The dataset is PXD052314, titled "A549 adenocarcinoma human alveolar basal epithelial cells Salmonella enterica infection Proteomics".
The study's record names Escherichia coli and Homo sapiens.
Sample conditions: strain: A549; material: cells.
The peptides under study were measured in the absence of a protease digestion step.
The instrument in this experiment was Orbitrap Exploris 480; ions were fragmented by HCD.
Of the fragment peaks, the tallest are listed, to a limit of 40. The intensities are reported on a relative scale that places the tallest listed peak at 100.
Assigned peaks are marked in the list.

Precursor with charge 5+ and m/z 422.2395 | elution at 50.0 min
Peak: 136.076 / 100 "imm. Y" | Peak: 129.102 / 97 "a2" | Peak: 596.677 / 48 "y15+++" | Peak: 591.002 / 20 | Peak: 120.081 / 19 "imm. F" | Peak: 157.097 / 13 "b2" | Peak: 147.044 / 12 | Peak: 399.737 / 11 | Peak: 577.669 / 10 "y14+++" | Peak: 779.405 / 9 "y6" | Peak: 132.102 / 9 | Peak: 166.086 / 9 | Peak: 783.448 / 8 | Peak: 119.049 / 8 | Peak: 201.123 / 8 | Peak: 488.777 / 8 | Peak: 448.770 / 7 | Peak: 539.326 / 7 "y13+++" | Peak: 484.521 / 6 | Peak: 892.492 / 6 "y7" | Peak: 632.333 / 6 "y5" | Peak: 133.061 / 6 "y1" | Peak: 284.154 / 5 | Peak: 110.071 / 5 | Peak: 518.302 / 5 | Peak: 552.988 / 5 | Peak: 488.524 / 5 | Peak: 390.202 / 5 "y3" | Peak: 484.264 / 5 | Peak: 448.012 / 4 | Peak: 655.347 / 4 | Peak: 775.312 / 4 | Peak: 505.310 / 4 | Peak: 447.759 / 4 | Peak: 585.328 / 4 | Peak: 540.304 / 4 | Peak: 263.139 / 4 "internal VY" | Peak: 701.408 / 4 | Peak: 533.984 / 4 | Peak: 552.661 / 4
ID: GVYGDVQRVKILFNKKEN [0.99]
Molecular formula: C95H155N27O27; Share of listed intensity explained: 65%; Bonds covered: 9 of 17; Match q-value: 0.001; Protein match: Polypyrimidine tract-binding protein 1 (PTBP1, P26599); Taxon: Homo sapiens; Observed mass: 2106.161 Da; Order not fixed by the main ion series: G1-V2, V6-I11, N14-K15, K16-E17